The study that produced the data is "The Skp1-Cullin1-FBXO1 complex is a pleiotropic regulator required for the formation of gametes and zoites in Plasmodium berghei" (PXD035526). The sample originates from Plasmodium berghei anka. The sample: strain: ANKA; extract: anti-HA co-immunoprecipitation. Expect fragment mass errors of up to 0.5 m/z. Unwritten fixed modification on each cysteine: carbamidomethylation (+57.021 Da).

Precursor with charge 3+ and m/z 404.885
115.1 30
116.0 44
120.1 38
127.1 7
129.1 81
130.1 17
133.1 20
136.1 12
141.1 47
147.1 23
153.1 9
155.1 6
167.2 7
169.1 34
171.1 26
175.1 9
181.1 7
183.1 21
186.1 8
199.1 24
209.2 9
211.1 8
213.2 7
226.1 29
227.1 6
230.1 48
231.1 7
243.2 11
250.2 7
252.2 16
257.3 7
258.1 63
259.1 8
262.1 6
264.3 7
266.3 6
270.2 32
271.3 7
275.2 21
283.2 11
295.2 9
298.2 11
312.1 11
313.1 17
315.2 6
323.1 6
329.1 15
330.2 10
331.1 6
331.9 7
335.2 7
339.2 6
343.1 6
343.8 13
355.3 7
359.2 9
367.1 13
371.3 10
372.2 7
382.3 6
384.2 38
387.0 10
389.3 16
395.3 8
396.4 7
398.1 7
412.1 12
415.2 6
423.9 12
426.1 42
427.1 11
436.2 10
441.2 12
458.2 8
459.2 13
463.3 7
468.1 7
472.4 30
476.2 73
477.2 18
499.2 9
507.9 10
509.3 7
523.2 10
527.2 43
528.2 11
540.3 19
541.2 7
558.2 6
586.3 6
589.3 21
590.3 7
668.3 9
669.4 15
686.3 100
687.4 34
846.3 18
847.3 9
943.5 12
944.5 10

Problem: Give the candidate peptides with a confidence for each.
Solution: TPAPCPLSNKK (secure, 99%)

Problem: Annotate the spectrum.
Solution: y1 at 147.1; y2 at 275.2; y3 at 389.3; y4 at 476.2; y5 at 589.3; y5^2 at 295.2; y6 at 686.3; y6^2 at 343.8; y7 at 846.3; y7^2 at 423.9; y8 at 943.5; y8^2 at 472.4; y9^2 at 507.9; b2 at 199.1; b3 at 270.2; b4 at 367.1; b5 at 527.2; b5^2 at 264.3; b6^2 at 313.1; y1-H2O at 129.1; y2-NH3 at 258.1; y4-H2O at 458.2; y4-NH3 at 459.2; y6-NH3 at 669.4; a2 at 171.1; y4+i at 477.2; b5+i at 528.2; y5+i at 590.3; y6+i at 687.4; y7+i at 847.3

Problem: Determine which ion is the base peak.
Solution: The ion at m/z 686.3 is y6, corresponding to the last 6 residues (PLSNKK), charge 1+.

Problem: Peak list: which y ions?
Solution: y1, y2, y3, y4, y5, y6, y7, y8 and y9.